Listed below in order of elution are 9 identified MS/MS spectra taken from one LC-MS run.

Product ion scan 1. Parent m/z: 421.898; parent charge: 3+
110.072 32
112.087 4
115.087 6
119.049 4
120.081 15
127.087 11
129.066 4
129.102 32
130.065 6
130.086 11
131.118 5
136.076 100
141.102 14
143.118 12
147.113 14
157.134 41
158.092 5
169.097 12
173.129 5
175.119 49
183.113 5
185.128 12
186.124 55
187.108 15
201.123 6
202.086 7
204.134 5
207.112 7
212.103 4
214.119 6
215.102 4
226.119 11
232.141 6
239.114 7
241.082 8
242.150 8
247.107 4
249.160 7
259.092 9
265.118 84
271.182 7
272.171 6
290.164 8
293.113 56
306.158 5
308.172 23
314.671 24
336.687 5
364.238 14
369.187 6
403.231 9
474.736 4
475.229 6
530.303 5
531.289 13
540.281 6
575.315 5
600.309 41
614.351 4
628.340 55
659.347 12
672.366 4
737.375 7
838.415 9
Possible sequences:
* ALLQTHPEAQR 99%
Calculated monoisotopic mass: 1262.6731 Da
Annotation: y1 +R 175.119; y5 600.309; y6 +H 737.375; y6++ 369.187; y7 +T 838.415; y9++ +LQ 540.281; b2 +AL 185.128; y1-NH3 158.092; y8-H2O++ 474.736; y8-NH3++ 475.229; a2 157.134; Imm-H 110.072; Imm-R-NH3 112.087

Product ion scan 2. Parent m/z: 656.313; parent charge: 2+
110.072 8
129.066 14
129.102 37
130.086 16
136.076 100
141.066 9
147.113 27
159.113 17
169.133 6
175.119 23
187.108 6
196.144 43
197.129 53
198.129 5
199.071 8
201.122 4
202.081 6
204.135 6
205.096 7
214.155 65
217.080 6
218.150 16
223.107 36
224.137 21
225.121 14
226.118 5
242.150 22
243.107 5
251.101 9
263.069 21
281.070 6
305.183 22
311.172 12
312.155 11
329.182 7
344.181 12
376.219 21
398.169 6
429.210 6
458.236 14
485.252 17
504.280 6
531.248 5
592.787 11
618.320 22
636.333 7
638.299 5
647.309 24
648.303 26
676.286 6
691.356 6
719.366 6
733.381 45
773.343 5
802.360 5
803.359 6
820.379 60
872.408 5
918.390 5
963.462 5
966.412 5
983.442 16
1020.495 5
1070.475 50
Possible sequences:
* QLSYSDNQASAK 99%
Calculated monoisotopic mass: 1310.6103 Da
Annotation: y1 +K 147.113; y2 +A 218.150; y3 +S 305.183; y4 +A 376.219; y5 +Q 504.280; y6 +N 618.320; y8 +SD 820.379; y9 +Y 983.442; y10 +S 1070.475; b2 +QL 242.150; b3 +S 329.182; y1-H2O 129.102; y1-NH3 130.086; y2-NH3 201.122; y8-NH3 803.359; y9-NH3 966.412; b2-H2O 224.137; b2-NH3 225.121; b3-H2O 311.172; b3-NH3 312.155; b8-H2O 918.390; a2 214.155; precursor-H2O++ 647.309; int(SY-CO) 223.107; int(NQ) 243.107; int(SY) 251.101; Imm-Y 136.076

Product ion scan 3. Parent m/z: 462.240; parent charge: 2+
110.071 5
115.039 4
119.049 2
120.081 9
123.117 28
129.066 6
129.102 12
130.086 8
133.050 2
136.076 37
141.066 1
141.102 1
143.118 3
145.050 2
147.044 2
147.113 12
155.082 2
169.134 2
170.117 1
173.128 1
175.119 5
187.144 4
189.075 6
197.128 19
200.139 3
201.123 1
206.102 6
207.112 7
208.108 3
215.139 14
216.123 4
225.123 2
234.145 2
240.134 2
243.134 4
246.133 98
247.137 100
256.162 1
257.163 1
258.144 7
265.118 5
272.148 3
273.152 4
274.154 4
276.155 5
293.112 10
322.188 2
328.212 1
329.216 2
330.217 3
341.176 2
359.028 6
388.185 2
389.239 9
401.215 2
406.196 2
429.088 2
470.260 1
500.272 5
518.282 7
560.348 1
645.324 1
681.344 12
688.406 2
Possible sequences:
* EIYELEK 98%
Calculated monoisotopic mass: 922.4648 Da
Annotation: y1 +K 147.113; y2 +E 276.155; y3 +L 389.239; y4 +E 518.282; y5 +Y 681.344; y5++ 341.176; b2 +EI 243.134; b3 +Y 406.196; y1-H2O 129.102; y1-NH3 130.086; y2-H2O 258.144; y4-H2O 500.272; b2-H2O 225.123; b3-H2O 388.185; a2 215.139; Imm-Y 136.076

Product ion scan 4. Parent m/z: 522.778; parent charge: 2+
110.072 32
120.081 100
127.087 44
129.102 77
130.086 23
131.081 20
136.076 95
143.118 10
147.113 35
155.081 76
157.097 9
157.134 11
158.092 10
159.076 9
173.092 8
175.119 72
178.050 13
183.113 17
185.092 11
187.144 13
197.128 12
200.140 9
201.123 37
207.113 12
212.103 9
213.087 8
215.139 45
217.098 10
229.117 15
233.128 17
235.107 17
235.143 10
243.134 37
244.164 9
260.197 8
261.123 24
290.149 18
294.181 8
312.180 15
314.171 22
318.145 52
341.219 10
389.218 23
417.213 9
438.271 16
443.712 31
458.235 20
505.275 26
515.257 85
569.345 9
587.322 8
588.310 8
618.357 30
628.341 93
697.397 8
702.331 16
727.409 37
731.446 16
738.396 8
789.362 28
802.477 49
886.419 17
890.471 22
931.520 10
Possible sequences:
* GPYVLGPADR 99%
Calculated monoisotopic mass: 1043.5400 Da
Annotation: y1 +R 175.119; y2 +D 290.149; y4 +PA 458.235; y5 +G 515.257; y6 +L 628.341; y7 +V 727.409; y8 +Y 890.471; b2 +GP 155.081; b3 +Y 318.145; b4 +V 417.213; b6 +LG 587.322; y1-NH3 158.092; a2 127.087; a4 389.218; Imm-Y 136.076
Probably mixed in: LEALITQTR, charge 2, m/z 522.81; its peaks: b2 243.134; b3 314.171; y4 505.275; y5 618.357; y6 731.446; y7 802.477; y8 931.520

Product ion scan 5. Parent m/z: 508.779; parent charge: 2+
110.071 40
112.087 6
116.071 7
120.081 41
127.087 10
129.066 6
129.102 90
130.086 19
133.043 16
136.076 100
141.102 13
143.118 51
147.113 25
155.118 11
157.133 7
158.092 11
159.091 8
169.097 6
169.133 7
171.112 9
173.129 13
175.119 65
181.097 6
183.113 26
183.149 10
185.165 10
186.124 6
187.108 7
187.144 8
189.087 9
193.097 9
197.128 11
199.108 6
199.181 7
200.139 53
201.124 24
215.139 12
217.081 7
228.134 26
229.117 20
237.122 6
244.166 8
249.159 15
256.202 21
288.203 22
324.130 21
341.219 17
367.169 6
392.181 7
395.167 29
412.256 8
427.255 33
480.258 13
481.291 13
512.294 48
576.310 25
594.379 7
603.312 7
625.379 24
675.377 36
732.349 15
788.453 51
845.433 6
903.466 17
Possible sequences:
* LDYISLHR 98%
Calculated monoisotopic mass: 1015.5451 Da
Annotation: y1 +R 175.119; y4 +SLH 512.294; y5 +I 625.379; y7 +DY 903.466; b2 +LD 229.117; b3 +Y 392.181; y1-NH3 158.092; a2 201.124; Imm-H 110.071; Imm-R-NH3 112.087; Imm-Y 136.076

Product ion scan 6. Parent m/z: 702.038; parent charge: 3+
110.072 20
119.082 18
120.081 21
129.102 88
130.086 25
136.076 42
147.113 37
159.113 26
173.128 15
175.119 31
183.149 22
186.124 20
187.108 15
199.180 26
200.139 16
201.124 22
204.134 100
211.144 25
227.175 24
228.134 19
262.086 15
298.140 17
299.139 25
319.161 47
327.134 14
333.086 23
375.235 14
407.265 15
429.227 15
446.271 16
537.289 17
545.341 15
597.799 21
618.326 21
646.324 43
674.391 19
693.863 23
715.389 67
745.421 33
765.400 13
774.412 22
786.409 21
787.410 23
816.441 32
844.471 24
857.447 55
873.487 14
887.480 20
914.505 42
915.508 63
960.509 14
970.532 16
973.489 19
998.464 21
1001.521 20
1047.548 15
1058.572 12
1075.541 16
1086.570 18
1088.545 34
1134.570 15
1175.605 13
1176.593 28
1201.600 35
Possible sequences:
* RLQTSEAALSSSQAEVASLR 99%
Calculated monoisotopic mass: 2103.0920 Da
Annotation: y1 +R 175.119; y3 +SL 375.235; y4 +A 446.271; y5 +V 545.341; y7 +AE 745.421; y8 +Q 873.487; y9 +S 960.509; y10 +S 1047.548; y11 +S 1134.570; b7 786.409; b8 +A 857.447; b8++ 429.227; b9 +L 970.532

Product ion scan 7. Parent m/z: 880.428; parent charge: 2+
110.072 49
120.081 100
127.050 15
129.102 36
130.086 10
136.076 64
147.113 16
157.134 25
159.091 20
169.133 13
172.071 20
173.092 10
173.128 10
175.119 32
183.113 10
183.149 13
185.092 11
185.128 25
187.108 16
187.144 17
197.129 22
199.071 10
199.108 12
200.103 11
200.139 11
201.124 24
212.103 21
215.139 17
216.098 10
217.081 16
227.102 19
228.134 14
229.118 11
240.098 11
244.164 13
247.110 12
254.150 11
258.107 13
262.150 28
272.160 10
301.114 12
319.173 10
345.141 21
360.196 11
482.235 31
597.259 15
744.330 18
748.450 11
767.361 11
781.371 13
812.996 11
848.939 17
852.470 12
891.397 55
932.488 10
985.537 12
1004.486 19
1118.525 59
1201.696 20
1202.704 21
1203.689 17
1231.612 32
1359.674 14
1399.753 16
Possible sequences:
* ALSEQINIFFDYSGR 90%
Calculated monoisotopic mass: 1758.8577 Da
Annotation: y1 +R 175.119; y3 +SG 319.173; y4 +Y 482.235; y5 +D 597.259; y6 +F 744.330; y7 +F 891.397; y8 +I 1004.486; y9 +N 1118.525; y10 +I 1231.612; y11 +Q 1359.674; b2 +AL 185.128; b3 +S 272.160; b3-H2O 254.150; a2 157.134; a3 244.164; int(LS-CO) 173.128; int(LS-H2O) 183.113; int(SE-H2O) 199.071; int(IN-CO) 200.139; int(LS) 201.124; int(SE) 217.081; int(IN) 228.134; int(EQ-H2O) 240.098; int(EQ) 258.107; int(SEQ) 345.141; Imm-F 120.081; Imm-Y 136.076

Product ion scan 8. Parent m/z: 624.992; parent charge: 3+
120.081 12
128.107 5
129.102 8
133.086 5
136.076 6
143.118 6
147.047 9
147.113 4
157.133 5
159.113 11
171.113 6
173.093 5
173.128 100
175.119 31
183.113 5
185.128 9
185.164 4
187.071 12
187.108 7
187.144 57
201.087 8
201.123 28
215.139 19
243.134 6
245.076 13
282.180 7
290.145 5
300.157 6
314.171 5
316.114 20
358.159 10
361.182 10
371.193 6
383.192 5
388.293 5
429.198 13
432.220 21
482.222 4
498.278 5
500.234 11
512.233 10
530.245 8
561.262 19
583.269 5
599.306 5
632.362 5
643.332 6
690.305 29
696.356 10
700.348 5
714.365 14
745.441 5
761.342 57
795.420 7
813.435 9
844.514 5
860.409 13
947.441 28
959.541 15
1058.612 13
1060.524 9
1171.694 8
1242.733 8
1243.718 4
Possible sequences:
* TIEDAIAVLSVAEEAADR 99%
Calculated monoisotopic mass: 1871.9476 Da
Annotation: y1 +R 175.119; y2 +D 290.145; y3 +A 361.182; y4 +A 432.220; y5 +E 561.262; y6 +E 690.305; y7 +A 761.342; y8 +V 860.409; y9 +S 947.441; y10 +L 1060.524; b2 +TI 215.139; b5 +EDA 530.245; b6 +I 643.332; b7 +A 714.365; b8 +V 813.435; b5-H2O 512.233; b7-H2O 696.356; b8-H2O 795.420; a2 187.144; int(AV-CO) 143.118; int(AI-CO) 157.133; int(SV-CO) 159.113; int(AV) 171.113; int(AE-CO) 173.093; int(LS-CO) 173.128; int(LS-H2O) 183.113; int(AI) 185.128; int(DA) 187.071; int(SV) 187.108; int(AE) 201.087; int(LS) 201.123; int(IE) 243.134; int(ED) 245.076; int(DAI) 300.157; int(EDA) 316.114; int(IED) 358.159; int(DAIA) 371.193; int(IEDA) 429.198

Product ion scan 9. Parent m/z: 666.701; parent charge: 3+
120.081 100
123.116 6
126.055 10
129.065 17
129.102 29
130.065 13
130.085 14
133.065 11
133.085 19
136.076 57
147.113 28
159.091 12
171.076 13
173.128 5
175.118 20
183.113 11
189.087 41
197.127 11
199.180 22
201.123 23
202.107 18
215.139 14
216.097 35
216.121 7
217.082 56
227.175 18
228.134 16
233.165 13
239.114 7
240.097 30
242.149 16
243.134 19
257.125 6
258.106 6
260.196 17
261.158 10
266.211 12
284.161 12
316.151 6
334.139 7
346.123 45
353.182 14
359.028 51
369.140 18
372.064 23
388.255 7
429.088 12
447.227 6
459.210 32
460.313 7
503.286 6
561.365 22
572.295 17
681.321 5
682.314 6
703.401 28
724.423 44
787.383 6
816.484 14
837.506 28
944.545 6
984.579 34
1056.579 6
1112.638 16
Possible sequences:
* SEELLSQVQFLYTSLLK 99%
Calculated monoisotopic mass: 1997.0721 Da
Annotation: y1 +K 147.113; y2 +L 260.196; y4 +SL 460.313; y5 +T 561.365; y6 +Y 724.423; y7 +L 837.506; y8 +F 984.579; y9 +Q 1112.638; b2 +SE 217.082; b3 +E 346.123; b4 +L 459.210; b5 +L 572.295; b7 +SQ 787.383; y1-H2O 129.102; y1-NH3 130.085; a2 189.087; int(LS-CO) 173.128; int(LS-H2O) 183.113; int(LL-CO) 199.180; int(LS) 201.123; int(EL-CO) 215.139; int(SQ) 216.097; int(LL) 227.175; int(QV) 228.134; int(FL-CO) 233.165; int(EL) 243.134; int(FL) 261.158; Imm-F 120.081; Imm-Y 136.076

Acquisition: Species of origin: Homo sapiens. Sample details: strain: HEK293T; material: cells; genotype: overexpression of Flag-CaMKK2; treatment: pull-down with bait Flag-CaMKK2; extract: anti-Flag immunoprecipitate. Protease for the digest: trypsin. The mass spectrometer used was Q Exactive, with HCD as the fragmentation method.